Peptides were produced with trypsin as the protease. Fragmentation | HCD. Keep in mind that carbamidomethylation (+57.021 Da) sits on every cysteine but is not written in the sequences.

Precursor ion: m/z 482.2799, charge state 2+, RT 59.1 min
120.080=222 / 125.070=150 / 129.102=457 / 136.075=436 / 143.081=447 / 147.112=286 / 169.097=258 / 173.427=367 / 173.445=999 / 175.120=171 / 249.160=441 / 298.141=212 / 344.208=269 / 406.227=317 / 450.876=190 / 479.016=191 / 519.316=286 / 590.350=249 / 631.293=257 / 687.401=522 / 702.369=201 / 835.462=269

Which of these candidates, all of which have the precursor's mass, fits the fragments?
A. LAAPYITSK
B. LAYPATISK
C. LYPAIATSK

Which one? C, LYPAIATSK. Count of matched b and y ions: 1 for A, 2 for B and 6 for C.

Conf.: 99%
Fragment assignments: 129.102 (y1-H2O), 136.075 (Y immonium), 147.112 (y1), 249.160 (a2), 344.208 (y7 2+), 406.227 (y4), 519.316 (y5), 590.350 (y6), 687.401 (y7)